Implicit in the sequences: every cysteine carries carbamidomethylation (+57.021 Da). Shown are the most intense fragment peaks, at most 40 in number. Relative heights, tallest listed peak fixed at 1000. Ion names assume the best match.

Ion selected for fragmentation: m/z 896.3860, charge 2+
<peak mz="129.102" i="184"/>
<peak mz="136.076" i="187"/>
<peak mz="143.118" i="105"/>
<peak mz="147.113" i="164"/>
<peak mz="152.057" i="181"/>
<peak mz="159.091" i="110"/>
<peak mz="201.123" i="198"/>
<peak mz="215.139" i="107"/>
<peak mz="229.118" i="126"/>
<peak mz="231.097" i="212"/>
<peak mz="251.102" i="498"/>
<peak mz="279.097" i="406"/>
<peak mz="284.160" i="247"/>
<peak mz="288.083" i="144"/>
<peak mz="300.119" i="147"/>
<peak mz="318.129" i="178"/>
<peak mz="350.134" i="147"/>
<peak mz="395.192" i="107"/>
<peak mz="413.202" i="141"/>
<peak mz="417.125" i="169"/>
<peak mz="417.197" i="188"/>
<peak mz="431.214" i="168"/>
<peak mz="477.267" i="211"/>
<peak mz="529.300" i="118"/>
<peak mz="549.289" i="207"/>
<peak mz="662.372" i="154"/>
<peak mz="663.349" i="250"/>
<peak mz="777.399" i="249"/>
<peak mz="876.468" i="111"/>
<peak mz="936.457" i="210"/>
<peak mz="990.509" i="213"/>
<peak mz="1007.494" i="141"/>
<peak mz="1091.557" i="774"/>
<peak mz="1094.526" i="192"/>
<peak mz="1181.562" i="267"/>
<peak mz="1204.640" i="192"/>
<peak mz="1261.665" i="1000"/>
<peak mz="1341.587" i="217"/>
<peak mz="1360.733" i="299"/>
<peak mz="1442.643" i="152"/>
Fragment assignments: 147.11 -> y1 +K, 477.27 -> y5, 663.35 -> y6 +W, 936.46 -> y8 +SW, 1007.49 -> y9 +A, 1094.53 -> y10 +S, 1181.56 -> y11 +S, 1341.59 -> y12 +C, 1442.64 -> y13 +T, 279.10 -> b2 +DY, 350.13 -> b3 +A, 129.10 -> y1-18, 251.10 -> a2, 136.08 -> imm. Y, 159.09 -> imm. W
Peptide: DYATCSSASWWGSSVK
ID confidence: 99%
Modifications: only the fixed ones | Formula: C78H110N20O27S | Monoisotopic mass: 1790.7570 Da | Mass error: +0.2 ppm | Matched intensity: 37% | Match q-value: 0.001 | Source protein: Chymotrypsin-like elastase family member 2A (Cela2a, P05208) | Species: Mus musculus | Peptide ends: one end was not made by the enzyme | Residues whose order the peaks leave open: D1-Y2, S9-W10, G12-V15

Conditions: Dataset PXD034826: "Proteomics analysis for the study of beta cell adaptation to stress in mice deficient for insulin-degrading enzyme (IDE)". The analysed material came from Mus musculus. Sample details: strain: NOD; material: pancreatic islets. The protein sample was treated with trypsin for digestion. The spectra were recorded on timsTOF. Where isotope peaks gave a fragment's charge, it was converted to its singly charged m/z.